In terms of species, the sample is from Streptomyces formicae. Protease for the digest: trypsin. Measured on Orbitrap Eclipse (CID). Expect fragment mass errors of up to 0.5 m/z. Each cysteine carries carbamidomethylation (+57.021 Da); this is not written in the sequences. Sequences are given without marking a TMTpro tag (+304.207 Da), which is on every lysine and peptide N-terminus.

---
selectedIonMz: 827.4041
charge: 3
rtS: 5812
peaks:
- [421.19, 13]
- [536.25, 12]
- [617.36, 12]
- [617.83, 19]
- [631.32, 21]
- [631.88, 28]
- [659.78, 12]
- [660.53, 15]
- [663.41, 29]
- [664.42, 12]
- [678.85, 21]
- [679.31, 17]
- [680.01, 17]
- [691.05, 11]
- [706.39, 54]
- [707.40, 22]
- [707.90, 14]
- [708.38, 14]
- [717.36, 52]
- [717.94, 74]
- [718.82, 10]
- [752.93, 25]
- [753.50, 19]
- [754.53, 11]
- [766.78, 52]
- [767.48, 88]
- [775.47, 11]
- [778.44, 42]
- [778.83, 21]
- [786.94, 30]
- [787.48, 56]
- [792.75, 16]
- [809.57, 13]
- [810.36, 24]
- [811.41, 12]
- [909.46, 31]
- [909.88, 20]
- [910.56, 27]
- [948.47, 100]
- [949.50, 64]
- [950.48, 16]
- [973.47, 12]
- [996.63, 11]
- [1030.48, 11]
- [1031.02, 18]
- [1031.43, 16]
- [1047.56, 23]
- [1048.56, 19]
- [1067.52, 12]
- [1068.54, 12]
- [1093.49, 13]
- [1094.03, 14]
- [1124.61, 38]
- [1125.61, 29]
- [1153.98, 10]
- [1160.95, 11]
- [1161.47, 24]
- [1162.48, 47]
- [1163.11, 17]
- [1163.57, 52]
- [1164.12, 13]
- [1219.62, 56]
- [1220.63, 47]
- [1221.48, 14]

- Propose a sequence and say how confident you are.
  GWDFVSAGHGDVPWEDVFR
Confidence: 0.99

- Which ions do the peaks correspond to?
  421.19 [y3], 536.25 [y4], 631.32 [b9++], 659.78 [b10++], 663.41 [b3], 664.42 [b3 iso1], 678.85 [y11++], 717.36 [b11++], 766.78 [b12++], 810.36 [b4], 811.41 [b4 iso1], 909.46 [b5 or y16++], 948.47 [y7], 949.50 [y7 iso1], 996.63 [b6], 1030.48 [b16++ or y8-NH3], 1047.56 [y8], 1048.56 [y8 iso1], 1067.52 [b7], 1124.61 [b8], 1125.61 [b8 iso1], 1162.48 [y9], 1219.62 [y10], 1220.63 [y10 iso1]

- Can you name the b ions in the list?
  b3, b4, b6, b7, b8, b9, b10, b11 and b12.

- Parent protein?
  Sugar phosphate isomerase/epimerase (J4032_13740, A0ABY3WPM4), residues 263 to 281; number of other genes with the same peptide: 1.